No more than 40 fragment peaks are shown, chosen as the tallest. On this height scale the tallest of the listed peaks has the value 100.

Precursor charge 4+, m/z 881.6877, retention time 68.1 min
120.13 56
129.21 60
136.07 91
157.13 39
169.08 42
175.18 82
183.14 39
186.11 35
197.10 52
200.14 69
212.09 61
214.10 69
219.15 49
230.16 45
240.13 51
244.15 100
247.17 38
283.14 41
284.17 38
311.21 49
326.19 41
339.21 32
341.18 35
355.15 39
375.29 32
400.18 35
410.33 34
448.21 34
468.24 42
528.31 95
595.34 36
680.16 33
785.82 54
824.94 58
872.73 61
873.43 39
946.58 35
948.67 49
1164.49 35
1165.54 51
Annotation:
175.18,y1 +R
400.18,y3 +PQ
528.31,y4 +K
946.58,y8
948.67,y16++
247.17,b2 +FV
157.13,y1-H2O
219.15,a2
120.13,imm. F
136.07,imm. Y
Candidates: {"FVAQADPAAYPGGVVNAPIDPDKHFSDTDKPQR": "fairly high"}
Modified residues: none
Monoisotopic mass: 3522.7168 Da
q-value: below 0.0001
Neutral mass: 3522.722 Da

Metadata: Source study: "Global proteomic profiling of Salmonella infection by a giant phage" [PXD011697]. The biological material was derived from Salmonella phage SPN3US. Sample details: material: cells; medium: M9CA medium with glucose. Digested with trypsin. The mass spectrometer used for acquisition was Orbitrap Fusion Lumos. MS2 resolution: low (0.5 m/z tolerance).